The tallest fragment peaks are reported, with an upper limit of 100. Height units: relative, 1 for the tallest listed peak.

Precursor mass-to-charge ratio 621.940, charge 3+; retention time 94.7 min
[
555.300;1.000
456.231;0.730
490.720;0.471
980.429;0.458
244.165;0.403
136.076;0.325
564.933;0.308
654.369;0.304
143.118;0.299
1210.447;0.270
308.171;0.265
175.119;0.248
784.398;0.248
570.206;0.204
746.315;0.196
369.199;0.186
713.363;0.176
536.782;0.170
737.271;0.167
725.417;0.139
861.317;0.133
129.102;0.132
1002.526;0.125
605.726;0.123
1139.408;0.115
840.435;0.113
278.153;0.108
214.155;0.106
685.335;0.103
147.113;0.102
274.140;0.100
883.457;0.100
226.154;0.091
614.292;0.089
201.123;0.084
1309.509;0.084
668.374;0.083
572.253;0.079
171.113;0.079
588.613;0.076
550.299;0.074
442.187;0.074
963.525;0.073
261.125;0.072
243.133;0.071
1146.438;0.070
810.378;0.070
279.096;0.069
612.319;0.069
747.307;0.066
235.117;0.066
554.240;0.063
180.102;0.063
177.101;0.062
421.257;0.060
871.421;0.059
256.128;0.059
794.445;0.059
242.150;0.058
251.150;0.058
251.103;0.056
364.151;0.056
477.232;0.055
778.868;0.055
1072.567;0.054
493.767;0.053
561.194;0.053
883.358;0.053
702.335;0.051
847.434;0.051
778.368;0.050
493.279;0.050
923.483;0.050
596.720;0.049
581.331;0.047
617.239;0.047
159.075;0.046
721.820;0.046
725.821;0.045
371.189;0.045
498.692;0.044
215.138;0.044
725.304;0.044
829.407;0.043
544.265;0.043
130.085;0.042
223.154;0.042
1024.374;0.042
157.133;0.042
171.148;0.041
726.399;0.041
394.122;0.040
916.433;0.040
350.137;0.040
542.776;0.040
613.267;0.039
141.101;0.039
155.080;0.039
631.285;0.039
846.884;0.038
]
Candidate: GFM(+15.99)HQEDYDAVVSGHR
Chance of being right: 0.99
PTMs: oxidation on M3
Elemental formula: C79H114N24O27S
Calculated mass: 1862.8006 Da
Intensity explained: 35%
Backbone bonds with an ion: 8 of 15
Measured neutral mass: 1862.798 Da
Stretches of unproven order: G1-D7, G14-H15
Explained peaks: 555.300 -> y5; 456.231 -> y4; 136.076 -> imm(Y); 654.369 -> y6; 1210.447 -> b10; 175.119 -> y1; 570.206 -> b9^2; 369.199 -> y3; 861.317 -> b7; 605.726 -> b10^2; 1139.408 -> b9; 840.435 -> y8; 278.153 -> y5^2; 1309.509 -> b11; 177.101 -> a2; 596.720 -> b10-H2O^2; 1024.374 -> b8; 394.122 -> int(DYD)
Probable co-eluting peptide: VAHLEYAVPHDEEEPK, charge 3, m/z 621.63; its peaks: 147.113 -> y1; 171.113 -> b2; 244.165 -> y2; 308.171 -> b3; 421.257 -> b4; 550.299 -> b5; 713.363 -> b6; 746.315 -> y6; 784.398 -> b7; 980.429 -> y8

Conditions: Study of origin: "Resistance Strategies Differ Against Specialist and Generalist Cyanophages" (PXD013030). The study examines how naturally resistant marine Synechococcus cyanobacteria resist infection by specialist and generalist cyanophages, and whether resistance acts outside the cell (blocking entry) or inside it (arrest during infection). Proteomics was run on cyanobacterial cultures infected with cyanophages, plus an uninfected culture. Sample conditions: organism: Synechococcus; treatment: uninfected. Peptides were generated by digestion with trypsin. Fragmentation: HCD; instrument: Q Exactive.